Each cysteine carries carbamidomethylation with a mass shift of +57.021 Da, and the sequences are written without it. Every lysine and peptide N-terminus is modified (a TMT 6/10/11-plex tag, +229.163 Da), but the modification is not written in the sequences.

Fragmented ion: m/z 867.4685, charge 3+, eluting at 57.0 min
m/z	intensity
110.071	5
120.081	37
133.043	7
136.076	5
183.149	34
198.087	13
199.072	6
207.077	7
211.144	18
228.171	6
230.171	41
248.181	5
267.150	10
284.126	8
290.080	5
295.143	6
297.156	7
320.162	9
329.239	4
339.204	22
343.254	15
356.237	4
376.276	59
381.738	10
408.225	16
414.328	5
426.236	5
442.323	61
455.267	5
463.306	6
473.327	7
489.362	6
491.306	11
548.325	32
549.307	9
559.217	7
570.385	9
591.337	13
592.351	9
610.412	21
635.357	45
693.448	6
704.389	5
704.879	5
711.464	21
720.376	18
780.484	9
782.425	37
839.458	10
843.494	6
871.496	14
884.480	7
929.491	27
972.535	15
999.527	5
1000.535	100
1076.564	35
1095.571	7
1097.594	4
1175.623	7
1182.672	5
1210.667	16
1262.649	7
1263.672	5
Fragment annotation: b7 at 1000.535; b2 at 442.323; y1 at 376.276; y4 at 635.357; tag ion at 230.171; y5 at 782.425; imm(F) at 120.081; y7 at 1076.564; internal PI-CO at 183.149; y3 at 548.325; y6 at 929.491; internal PIQ at 339.204; b5 at 711.464; b4 at 610.412; internal PI at 211.144; b9 at 1210.667; a7 at 972.535; b1 at 343.254; b6 at 871.496; y2 at 491.306; internal FF-CO at 267.150; imm(C(cam)) at 133.043; internal PATCE at 559.217; y9 at 1262.649; y8 at 1175.623; internal FF at 295.143; b5-H2O at 693.448; a6 at 843.494; internal PIQS at 426.236; a9 at 1182.672; internal CE at 290.080; a2 at 414.328; b8 at 1097.594
ID: LVPATCEPIQSVFFFSGDK (near certain, 99%)
Chemical formula: C115[13C]8H188N24[15N]2O33S
Mass error: +2.9 ppm
Intensity explained: 76%
From protein: Vitronectin (VTN, P04004)
Position in protein: 425-443
Measured neutral mass: 2599.384 Da

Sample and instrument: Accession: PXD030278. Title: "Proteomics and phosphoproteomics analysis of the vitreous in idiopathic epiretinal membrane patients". The material is from Homo sapiens. The sample: material: vitreous humor. Protease: trypsin. MS/MS on Orbitrap Exploris 480, fragmentation by HCD.